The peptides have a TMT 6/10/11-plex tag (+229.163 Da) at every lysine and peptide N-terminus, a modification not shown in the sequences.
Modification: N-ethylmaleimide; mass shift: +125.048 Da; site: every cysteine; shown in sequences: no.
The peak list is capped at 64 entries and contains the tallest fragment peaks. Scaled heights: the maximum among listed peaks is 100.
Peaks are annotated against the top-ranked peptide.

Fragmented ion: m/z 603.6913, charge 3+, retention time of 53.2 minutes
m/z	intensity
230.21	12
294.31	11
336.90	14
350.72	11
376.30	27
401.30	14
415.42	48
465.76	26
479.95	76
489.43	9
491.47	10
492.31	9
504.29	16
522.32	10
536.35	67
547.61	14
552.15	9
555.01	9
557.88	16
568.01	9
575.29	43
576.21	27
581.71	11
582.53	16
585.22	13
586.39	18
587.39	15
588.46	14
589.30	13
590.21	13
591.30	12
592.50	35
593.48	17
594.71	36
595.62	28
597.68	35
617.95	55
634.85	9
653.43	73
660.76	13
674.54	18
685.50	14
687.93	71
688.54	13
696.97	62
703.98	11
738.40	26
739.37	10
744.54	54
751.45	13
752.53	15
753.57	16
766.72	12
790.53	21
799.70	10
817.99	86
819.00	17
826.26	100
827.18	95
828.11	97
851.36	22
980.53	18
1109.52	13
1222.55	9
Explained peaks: b1²⁺ 294.31 | b2²⁺ 350.72 | b3²⁺ 415.42 | b4²⁺ 479.95 | y4 504.29 | b5²⁺ 536.35 | y5 575.29 | precursor-H2O³⁺ 597.68 | b6²⁺ 617.95 | b7²⁺ 653.43 | b8-H2O²⁺ 687.93 | b8²⁺ 696.97 | y6 738.40 | y6 M+1 739.37 | b9-H2O²⁺ 744.54 | b9²⁺ 753.57 | b10²⁺ 817.99 | y7 851.36 | y8 980.53 | y9 1109.52 | y10 1222.55
Plausible peptides:
1) KIEELYASLER [0.99]
Chemical formula: C76[13C]8H139N17[15N]2O24 | Precursor mass error: +3.9 ppm | Intensity explained: 47% | Bonds covered: 10 of 10 | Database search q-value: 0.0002 | From protein: Bridge-like lipid transfer protein family member 2 (Bltp2, Q5SYL3) | Location: 930-940

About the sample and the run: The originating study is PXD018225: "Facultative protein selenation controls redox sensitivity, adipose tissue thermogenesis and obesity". This one is from Mus musculus. The study developed a mass spectrometric method to detect selenium incorporated into proteins in place of sulfur, focusing on thermogenic adipose tissue in mice. It examined facultative selenocysteine incorporation at cysteine sites such as UCP1 C253 and the effect of dietary selenium supplementation. Digestion protease: trypsin. Acquisition: CID on LTQ Orbitrap Velos. Fragment masses are of low resolution, good to about 0.5 m/z.